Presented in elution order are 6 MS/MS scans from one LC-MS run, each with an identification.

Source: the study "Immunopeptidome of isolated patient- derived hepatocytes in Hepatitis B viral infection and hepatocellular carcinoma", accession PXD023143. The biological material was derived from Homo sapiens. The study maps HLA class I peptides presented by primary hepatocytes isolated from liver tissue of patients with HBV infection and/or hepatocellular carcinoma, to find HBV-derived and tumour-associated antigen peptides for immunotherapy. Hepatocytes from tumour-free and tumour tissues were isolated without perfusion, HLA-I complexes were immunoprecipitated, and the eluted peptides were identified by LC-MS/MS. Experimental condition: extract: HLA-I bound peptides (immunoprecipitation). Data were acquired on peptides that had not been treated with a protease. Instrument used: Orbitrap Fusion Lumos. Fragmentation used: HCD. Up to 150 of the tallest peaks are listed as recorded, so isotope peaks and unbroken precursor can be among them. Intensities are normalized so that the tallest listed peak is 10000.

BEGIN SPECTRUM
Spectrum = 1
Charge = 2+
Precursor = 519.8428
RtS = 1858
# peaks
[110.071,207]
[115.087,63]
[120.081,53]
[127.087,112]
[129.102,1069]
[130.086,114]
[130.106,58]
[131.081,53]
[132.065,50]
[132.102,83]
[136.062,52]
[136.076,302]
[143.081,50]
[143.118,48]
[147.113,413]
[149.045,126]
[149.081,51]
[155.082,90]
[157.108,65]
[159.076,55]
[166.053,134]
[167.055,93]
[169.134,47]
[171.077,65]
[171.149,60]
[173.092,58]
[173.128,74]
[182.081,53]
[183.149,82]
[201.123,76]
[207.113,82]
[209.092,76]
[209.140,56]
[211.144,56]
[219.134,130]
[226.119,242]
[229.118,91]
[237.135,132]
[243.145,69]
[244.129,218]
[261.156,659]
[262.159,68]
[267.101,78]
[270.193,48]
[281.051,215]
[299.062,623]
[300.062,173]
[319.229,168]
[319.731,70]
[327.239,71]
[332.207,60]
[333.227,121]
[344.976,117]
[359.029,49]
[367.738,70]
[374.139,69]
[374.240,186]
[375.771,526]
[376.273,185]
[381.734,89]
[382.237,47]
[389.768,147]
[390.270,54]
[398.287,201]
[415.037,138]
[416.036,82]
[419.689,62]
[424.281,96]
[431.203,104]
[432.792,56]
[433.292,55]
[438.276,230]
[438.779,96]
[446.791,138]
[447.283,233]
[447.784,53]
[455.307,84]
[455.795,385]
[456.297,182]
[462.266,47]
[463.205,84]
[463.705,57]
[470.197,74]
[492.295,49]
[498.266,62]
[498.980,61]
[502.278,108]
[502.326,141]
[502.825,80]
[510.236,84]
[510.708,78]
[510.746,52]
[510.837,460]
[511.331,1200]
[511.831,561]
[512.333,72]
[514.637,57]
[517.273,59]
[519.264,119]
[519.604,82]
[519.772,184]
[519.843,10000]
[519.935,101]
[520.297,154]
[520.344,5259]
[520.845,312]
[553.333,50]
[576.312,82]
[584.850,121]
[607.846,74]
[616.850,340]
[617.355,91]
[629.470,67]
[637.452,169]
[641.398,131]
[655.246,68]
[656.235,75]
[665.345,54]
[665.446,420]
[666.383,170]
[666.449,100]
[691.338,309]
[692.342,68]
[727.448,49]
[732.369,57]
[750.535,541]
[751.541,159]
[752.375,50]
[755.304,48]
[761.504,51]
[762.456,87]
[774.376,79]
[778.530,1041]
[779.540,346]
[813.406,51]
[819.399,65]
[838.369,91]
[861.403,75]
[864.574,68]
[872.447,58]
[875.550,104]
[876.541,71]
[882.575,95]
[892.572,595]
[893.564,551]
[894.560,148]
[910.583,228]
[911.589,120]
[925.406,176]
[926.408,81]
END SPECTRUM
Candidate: RLKGPLLNK - high
Mods: none
Elemental formula: C47H87N15O11
Calculated mass: 1037.6709 Da
Error: +0.1 ppm
Bonds covered: 7 of 8
Observed mass: 1037.671 Da
Peak identities: y1-H2O at 129.102; y1-NH3 at 130.086; y1-H2O 13C at 130.106; y1 at 147.113; y2-H2O at 243.145; y2-NH3 at 244.129; y2 at 261.156; y2 13C at 262.159; b2 at 270.193; b6^2 at 333.227; y3 at 374.240; b7^2 at 389.768; b7^2 13C at 390.270; b3 at 398.287; b8^2 at 446.791; b4 at 455.307; p-H2O^2 at 510.837; p-NH3^2 at 511.331; p-NH3^2 13C at 511.831; p-NH3^2 13C2 at 512.333; p^2 at 519.843; p^2 13C at 520.344; p^2 13C2 at 520.845; a6 at 637.452; y6 at 641.398; b6 at 665.446; b6 13C at 666.449; a7 at 750.535; a7 13C at 751.541; b7-NH3 at 761.504; b7 at 778.530; b7 13C at 779.540; a8 at 864.574; b8-NH3 at 875.550; y8 at 882.575; b8 at 892.572

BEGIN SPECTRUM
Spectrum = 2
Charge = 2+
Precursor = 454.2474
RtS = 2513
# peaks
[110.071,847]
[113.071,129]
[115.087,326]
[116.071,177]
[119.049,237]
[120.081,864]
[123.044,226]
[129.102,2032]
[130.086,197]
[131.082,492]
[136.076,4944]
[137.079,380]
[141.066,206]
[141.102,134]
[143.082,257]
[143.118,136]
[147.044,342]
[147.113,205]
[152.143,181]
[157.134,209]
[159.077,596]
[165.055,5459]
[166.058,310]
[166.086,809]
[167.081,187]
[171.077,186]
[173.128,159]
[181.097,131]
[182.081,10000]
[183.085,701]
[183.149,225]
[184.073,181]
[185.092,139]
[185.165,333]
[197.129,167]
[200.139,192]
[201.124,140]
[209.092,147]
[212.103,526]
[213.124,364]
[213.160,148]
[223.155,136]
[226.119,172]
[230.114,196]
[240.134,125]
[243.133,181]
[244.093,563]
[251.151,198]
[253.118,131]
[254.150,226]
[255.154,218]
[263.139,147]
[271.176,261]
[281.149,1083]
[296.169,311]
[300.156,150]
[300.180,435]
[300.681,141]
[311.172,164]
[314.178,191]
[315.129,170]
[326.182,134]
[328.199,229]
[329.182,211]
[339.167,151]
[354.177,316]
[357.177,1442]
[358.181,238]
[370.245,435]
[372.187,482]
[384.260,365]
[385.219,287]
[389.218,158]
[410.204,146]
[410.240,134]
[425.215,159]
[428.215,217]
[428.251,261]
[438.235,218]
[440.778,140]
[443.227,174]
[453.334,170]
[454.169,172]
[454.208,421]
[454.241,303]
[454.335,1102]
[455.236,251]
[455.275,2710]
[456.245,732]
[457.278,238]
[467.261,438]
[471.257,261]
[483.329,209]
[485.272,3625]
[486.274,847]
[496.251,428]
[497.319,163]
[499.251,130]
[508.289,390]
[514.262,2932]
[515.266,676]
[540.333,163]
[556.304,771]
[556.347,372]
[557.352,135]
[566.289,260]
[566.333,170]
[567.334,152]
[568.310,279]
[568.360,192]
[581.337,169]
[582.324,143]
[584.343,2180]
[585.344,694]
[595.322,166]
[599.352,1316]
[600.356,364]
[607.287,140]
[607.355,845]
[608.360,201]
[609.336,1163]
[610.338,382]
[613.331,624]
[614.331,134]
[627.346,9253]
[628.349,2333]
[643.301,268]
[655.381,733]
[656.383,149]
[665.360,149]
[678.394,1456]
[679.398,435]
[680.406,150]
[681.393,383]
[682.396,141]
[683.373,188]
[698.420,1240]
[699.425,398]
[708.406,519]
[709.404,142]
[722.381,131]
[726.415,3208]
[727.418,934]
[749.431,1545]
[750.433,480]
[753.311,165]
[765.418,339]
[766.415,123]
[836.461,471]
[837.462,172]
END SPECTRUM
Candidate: AAKGGELVY - high
Mods: none
Elemental formula: C41H66N10O13
Calculated mass: 906.4811 Da
Error: -0.9 ppm
Bonds covered: 7 of 8
Observed mass: 906.480 Da
Peak identities: a2 at 115.087; imm. Y at 136.076; imm. Y 13C at 137.079; b2 at 143.082; y1 at 182.081; y1 13C at 183.085; int LV-CO at 185.165; int AK at 200.139; int LV at 213.160; int EL at 243.133; int GGE at 244.093; b3-NH3 at 254.150; y2-H2O at 263.139; b3 at 271.176; y2 at 281.149; int GEL at 300.156; b4-NH3 at 311.172; b7^2 at 314.178; b4 at 328.199; int GGEL at 357.177; int GGEL 13C at 358.181; int KGGE at 372.187; b5 at 385.219; b6-H2O at 496.251; b6 at 514.262; b6 13C at 515.266; a7 at 599.352; a7 13C at 600.356; b7-H2O at 609.336; b7-H2O 13C at 610.338; b7 at 627.346; b7 13C at 628.349; a8 at 698.420; a8 13C at 699.425; b8-H2O at 708.406; b8-H2O 13C at 709.404; b8 at 726.415; b8 13C at 727.418; y7 at 765.418; y7 13C at 766.415

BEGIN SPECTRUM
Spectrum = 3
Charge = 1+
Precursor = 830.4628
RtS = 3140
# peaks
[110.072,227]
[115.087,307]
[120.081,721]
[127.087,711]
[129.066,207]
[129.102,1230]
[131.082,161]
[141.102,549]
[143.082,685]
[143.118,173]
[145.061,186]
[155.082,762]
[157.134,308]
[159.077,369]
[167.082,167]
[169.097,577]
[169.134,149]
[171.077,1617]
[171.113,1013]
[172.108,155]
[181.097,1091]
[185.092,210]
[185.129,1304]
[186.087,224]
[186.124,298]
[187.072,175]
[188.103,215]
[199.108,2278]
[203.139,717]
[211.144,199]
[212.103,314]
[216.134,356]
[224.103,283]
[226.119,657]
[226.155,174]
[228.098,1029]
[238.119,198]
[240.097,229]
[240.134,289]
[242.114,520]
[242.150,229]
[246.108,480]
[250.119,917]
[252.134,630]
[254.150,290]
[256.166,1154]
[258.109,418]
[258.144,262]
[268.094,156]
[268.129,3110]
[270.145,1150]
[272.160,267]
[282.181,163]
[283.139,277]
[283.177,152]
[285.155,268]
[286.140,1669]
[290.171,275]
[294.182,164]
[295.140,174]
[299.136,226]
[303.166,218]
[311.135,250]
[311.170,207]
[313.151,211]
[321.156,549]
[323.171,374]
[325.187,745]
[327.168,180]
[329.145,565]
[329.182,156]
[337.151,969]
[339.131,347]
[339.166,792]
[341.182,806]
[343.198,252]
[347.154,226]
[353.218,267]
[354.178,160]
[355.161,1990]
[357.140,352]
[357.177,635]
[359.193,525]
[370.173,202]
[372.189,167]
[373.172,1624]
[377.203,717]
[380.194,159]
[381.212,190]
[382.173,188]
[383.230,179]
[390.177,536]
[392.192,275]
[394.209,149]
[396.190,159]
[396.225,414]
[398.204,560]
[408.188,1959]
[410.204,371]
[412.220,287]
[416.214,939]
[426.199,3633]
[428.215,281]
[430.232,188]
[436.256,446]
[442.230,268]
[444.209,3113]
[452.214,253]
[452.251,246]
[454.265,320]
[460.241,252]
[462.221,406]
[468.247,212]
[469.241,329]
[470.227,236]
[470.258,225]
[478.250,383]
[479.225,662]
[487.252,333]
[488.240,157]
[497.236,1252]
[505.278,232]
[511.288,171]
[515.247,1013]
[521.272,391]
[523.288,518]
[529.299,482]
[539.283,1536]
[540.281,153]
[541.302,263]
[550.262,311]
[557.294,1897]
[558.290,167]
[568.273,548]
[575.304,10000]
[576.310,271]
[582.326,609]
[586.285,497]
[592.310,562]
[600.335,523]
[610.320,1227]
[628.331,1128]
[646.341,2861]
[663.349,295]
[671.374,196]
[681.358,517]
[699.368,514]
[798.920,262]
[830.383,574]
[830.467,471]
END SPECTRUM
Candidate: IAAPTSSAL - high
Mods: none
Elemental formula: C36H63N9O13
Calculated mass: 829.4545 Da
Error: +1.2 ppm
Bonds covered: 7 of 8
Observed mass: 829.456 Da
Peak identities: a2 at 157.134; b2 at 185.129; y2 at 203.139; int SSA-H2O at 228.098; int AAP at 240.134; int SSA at 246.108; int APT-H2O at 252.134; b3 at 256.166; int PTS-H2O at 268.129; int APT at 270.145; y3-H2O at 272.160; int PTS at 286.140; y3 at 290.171; int AAPT at 341.182; int TSSA at 347.154; b4 at 353.218; int APTS at 357.177; y4-H2O at 359.193; int PTSS at 373.172; y4 at 377.203; b5-H2O at 436.256; int PTSSA at 444.209; b5 at 454.265; y5-H2O at 460.241; y5 at 478.250; b6-H2O at 523.288; b6 at 541.302; y6-H2O at 557.294; y6 at 575.304; y6 13C at 576.310; a7 at 600.335; b7-H2O at 610.320; b7 at 628.331; y7 at 646.341; a8 at 671.374; b8-H2O at 681.358; b8 at 699.368; p at 830.467

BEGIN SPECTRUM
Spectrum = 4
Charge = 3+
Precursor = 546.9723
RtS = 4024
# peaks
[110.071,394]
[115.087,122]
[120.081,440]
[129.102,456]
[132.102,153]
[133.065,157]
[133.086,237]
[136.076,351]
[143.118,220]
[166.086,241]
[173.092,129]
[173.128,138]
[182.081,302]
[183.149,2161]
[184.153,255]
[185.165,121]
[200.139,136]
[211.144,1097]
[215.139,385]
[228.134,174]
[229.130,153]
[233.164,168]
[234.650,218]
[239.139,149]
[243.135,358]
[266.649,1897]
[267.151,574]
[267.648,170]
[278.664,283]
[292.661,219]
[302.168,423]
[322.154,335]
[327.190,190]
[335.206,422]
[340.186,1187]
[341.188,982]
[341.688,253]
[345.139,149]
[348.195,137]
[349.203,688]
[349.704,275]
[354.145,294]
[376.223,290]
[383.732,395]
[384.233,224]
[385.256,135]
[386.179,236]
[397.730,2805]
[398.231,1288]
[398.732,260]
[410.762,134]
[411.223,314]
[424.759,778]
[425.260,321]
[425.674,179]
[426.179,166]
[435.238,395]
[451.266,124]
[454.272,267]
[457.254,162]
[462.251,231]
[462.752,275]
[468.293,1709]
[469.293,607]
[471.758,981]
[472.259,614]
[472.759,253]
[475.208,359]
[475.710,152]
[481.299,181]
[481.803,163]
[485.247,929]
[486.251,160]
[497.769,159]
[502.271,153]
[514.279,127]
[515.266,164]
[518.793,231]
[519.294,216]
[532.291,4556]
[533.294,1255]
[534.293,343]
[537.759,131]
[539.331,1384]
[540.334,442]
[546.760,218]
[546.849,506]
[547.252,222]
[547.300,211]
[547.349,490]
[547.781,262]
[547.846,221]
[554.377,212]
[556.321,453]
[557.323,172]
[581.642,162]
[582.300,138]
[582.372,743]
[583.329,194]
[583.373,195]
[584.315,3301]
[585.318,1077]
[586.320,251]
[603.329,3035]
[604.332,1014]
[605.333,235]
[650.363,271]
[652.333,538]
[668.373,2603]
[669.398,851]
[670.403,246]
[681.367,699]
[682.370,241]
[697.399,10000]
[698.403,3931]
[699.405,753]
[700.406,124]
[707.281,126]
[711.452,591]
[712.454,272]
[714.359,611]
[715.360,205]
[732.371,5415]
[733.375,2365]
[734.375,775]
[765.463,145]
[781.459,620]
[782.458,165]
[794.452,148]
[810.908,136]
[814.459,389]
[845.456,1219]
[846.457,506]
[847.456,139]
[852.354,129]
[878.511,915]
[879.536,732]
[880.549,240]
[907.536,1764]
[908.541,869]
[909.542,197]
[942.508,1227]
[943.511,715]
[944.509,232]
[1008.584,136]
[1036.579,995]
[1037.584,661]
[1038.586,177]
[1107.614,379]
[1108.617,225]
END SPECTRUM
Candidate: DNRVVLPIEAPIRM[Oxidation] - high
Mods: oxidation on M14
Elemental formula: C71H123N21O21S
Calculated mass: 1637.8923 Da
Error: +1.7 ppm
Bonds covered: 10 of 13
Observed mass: 1637.895 Da
Peak identities: int LP-CO at 183.149; int LP-CO 13C at 184.153; int LP at 211.144; int IE-CO at 215.139; y4-CH4SO^2 at 234.650; int IE at 243.135; y4^2 at 266.649; y4^2 13C at 267.151; b5^2 at 292.661; y5^2 at 302.168; y2 at 322.154; int PIE at 340.186; b6^2 at 349.203; b6^2 13C at 349.704; b3 at 386.179; b7^2 at 397.730; b7^2 13C at 398.231; b7^2 13C2 at 398.732; int PIEA at 411.223; y3 at 435.238; b8^2 at 454.272; a4 at 457.254; y8-H2O^2 at 462.752; y4-CH4SO at 468.293; y4-CH4SO 13C at 469.293; y8^2 at 471.758; y8^2 13C at 472.259; y8^2 13C2 at 472.759; b4 at 485.247; b4 13C at 486.251; y4-H2O at 514.279; y4-NH3 at 515.266; b9^2 at 518.793; b9^2 13C at 519.294; y4 at 532.291; y4 13C at 533.294; y4 13C2 at 534.293; y5-CH4SO at 539.331; y5-CH4SO 13C at 540.334; a5 at 556.321; a5 13C at 557.323; b5 at 584.315; b5 13C at 585.318; b5 13C2 at 586.320; y5 at 603.329; y5 13C at 604.332; y5 13C2 at 605.333; y6-CH4SO at 668.373; b6 at 697.399; b6 13C at 698.403; b6 13C2 at 699.405; b6 13C3 at 700.406; y6-H2O at 714.359; y6-H2O 13C at 715.360; y6 at 732.371; y6 13C at 733.375; y6 13C2 at 734.375; y7-CH4SO at 781.459; y7-CH4SO 13C at 782.458; b7 at 794.452; y7 at 845.456; y7 13C at 846.457; y7 13C2 at 847.456; y8-CH4SO at 878.511; a8 at 879.536; b8 at 907.536; b8 13C at 908.541; b8 13C2 at 909.542; y8 at 942.508; y8 13C at 943.511; y8 13C2 at 944.509; a9 at 1008.584; b9 at 1036.579; b9 13C at 1037.584; b9 13C2 at 1038.586; b10 at 1107.614; b10 13C at 1108.617

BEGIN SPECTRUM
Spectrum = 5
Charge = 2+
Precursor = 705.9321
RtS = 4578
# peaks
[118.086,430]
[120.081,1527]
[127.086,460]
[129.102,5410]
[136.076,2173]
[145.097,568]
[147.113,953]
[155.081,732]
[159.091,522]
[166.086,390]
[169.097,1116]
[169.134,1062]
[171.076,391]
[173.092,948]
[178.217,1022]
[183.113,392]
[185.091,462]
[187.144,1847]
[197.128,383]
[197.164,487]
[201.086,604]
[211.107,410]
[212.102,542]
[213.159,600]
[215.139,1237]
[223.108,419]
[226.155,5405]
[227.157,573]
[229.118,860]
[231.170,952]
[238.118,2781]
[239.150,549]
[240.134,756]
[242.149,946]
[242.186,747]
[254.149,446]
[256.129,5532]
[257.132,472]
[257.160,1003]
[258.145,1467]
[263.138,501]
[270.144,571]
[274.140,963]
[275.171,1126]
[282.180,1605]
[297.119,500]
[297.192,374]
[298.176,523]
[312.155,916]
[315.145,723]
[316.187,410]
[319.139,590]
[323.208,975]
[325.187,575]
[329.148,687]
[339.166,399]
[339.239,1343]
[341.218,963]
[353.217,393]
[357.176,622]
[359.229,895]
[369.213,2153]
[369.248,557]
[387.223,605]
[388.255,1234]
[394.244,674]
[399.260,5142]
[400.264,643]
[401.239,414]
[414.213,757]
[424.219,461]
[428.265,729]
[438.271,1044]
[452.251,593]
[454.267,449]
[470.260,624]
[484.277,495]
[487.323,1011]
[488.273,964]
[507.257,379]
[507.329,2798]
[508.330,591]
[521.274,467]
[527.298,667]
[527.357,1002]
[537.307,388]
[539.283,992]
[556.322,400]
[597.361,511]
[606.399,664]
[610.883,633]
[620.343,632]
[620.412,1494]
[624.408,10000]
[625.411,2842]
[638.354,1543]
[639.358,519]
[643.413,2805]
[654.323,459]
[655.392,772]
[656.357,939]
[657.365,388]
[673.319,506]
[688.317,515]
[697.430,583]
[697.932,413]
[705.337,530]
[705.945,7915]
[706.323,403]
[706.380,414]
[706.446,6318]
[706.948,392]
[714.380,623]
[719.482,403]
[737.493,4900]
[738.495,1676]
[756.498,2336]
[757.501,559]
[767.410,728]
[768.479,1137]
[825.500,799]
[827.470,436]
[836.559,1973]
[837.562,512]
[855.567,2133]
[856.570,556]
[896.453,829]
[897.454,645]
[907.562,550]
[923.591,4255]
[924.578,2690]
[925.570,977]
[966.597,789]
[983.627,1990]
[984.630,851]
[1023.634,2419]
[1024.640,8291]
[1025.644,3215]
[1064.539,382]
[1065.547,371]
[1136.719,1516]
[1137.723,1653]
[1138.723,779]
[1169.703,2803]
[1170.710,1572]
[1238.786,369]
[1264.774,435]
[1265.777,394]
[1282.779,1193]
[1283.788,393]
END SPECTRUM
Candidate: ATTITSVLPKPALV - high
Mods: none
Elemental formula: C65H115N15O19
Calculated mass: 1409.8494 Da
Error: +0.2 ppm
Bonds covered: 11 of 13
Observed mass: 1409.850 Da
Peak identities: y1 at 118.086; a2 at 145.097; b2-H2O at 155.081; b2 at 173.092; y2-H2O at 213.159; y2 at 231.170; b3-H2O at 256.129; b3-H2O 13C at 257.132; b3 at 274.140; int PAL at 282.180; int KPA at 297.192; int TTI-H2O at 298.176; int TTI at 316.187; int PKP at 323.208; int LPK at 339.239; a4 at 359.229; b4-H2O at 369.213; y7^2 at 369.248; b4 at 387.223; int PKPA at 394.244; y4 at 399.260; y4 13C at 400.264; int ITSV at 401.239; b5-H2O at 470.260; b5 at 488.273; int PKPAL at 507.329; int PKPAL 13C at 508.330; y5 at 527.357; y12-H2O^2 at 610.883; y6 at 624.408; y6 13C at 625.411; b7-H2O at 656.357; b7-H2O 13C at 657.365; y7 at 737.493; y7 13C at 738.495; y8 at 836.559; y8 13C at 837.562; y9 at 923.591; y10 at 1024.640; y10 13C at 1025.644; y11 at 1137.723; y11 13C at 1138.723

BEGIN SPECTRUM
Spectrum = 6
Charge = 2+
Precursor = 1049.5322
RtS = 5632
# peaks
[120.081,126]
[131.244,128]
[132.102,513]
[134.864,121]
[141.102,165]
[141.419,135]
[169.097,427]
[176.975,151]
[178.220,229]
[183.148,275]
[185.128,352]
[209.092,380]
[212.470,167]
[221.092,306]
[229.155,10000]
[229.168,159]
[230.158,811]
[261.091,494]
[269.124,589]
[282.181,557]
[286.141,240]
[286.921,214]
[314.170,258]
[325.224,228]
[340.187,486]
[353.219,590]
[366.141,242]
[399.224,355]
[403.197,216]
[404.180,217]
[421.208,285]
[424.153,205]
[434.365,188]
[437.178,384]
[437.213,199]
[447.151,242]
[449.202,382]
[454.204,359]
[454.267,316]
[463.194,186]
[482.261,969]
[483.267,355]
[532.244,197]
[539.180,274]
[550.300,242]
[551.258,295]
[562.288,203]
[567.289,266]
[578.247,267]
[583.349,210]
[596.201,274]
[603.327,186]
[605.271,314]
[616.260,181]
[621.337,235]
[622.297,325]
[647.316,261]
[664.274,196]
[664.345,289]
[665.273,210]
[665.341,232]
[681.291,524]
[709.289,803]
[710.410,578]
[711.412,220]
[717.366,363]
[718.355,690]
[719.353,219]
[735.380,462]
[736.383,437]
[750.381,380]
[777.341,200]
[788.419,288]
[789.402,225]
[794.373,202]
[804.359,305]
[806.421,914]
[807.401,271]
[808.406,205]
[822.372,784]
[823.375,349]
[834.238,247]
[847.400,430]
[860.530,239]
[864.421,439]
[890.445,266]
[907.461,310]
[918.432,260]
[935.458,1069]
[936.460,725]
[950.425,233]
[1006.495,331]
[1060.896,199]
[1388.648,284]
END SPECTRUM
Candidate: MEYDGILIAGGPGNPALAEPL - high
Mods: none
Elemental formula: C94H148N22O30S
Calculated mass: 2097.0452 Da
Error: +2.2 ppm
Bonds covered: 11 of 20
Observed mass: 2097.050 Da
Peak identities: y1 at 132.102; int PA-CO at 141.102; int PA at 169.097; int IA at 185.128; y2 at 229.155; y2 13C at 230.158; b2 at 261.091; int PGN at 269.124; int PAL at 282.181; int DGI at 286.141; int LAE at 314.170; y3-H2O at 340.187; int PALA at 353.219; int DGIL at 399.224; b3 at 424.153; int PGNPA at 437.213; int YDGI at 449.202; int PALAE at 482.261; int PALAE 13C at 483.267; b4 at 539.180; int PGNPAL at 550.300; b5 at 596.201; a6 at 681.291; b6 at 709.289; y7 at 710.410; y7 13C at 711.412; a7 at 794.373; b7-H2O at 804.359; b7 at 822.372; b7 13C at 823.375; a8 at 907.461; b8 at 935.458; b8 13C at 936.460; b9 at 1006.495; b14 at 1388.648